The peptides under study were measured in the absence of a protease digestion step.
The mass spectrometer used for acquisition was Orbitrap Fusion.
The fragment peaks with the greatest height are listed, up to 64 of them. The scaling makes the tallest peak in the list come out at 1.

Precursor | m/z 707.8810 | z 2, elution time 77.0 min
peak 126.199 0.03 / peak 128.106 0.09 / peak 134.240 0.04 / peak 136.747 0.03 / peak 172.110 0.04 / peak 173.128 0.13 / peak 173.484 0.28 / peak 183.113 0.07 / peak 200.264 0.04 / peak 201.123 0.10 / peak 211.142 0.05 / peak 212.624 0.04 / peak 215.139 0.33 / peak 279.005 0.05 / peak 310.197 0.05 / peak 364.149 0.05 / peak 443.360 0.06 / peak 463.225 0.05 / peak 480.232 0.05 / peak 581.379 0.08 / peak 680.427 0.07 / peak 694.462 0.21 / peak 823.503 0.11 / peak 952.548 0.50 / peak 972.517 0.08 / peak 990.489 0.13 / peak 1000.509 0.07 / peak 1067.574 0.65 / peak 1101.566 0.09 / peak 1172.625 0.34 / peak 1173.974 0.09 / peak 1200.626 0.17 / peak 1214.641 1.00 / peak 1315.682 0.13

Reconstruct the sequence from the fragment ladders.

The precursor ion (m/z 707.8810, charge 2+) has a neutral mass of 1413.747 Da.

For the y series, read from the C-terminus and start from water plus a proton (19.018):
y2 215.139: +196.121 = a gap that may be P + V (this step gives no order)
y ion 581.379: +366.240 = an unassigned stretch
y ion 694.462: +113.083 = L/I
y ion 823.503: +129.041 = E
y ion 952.548: +129.045 = E
y ion 1067.574: +115.026 = D
y ion 1214.641: +147.067 = F
y ion 1315.682: +101.041 = T
Difference between MH+ and the last y ion: 99.07 = V

The b series is read from the N-terminus and starts from a proton (1.007):
b2 201.123: +200.116 = a gap that may be L/I + S, or T + V (this step gives no order)
b ion 990.489: +789.366 = an unassigned stretch
b ion 1200.626: +210.137 = a gap that may be L/I + P (this step gives no order)
From the final b ion to the full peptide (MH+, water subtracted): 196.12 = a gap that may be P + V (this step gives no order)

Between the cleavages of b 990.489 and y 581.379, by the precursor mass: 156.11 = R

Reading, N- to C-terminus: VTFDEELR<gap 210.137><gap 196.121> (unresolved stretches are given as masses). L is written for L/I.

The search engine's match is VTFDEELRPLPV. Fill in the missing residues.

210.137 Da is PL, whose residues add up to 210.137.
196.121 Da is PV, whose residues add up to 196.121.
The whole peptide comes to 1413.750 Da, against 1413.747 measured.

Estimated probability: 99%
Peak identities:
m/z 215.139: y2
m/z 581.379: y5
m/z 694.462: y6
m/z 823.503: y7
m/z 952.548: y8
m/z 1067.574: y9
m/z 1214.641: y10
m/z 1315.682: y11
m/z 201.123: b2
m/z 990.489: b8
m/z 1200.626: b10
m/z 183.113: b2-H2O
m/z 173.128: a2
m/z 1172.625: a10
m/z 211.142: int. PL
m/z 364.149: int. TFD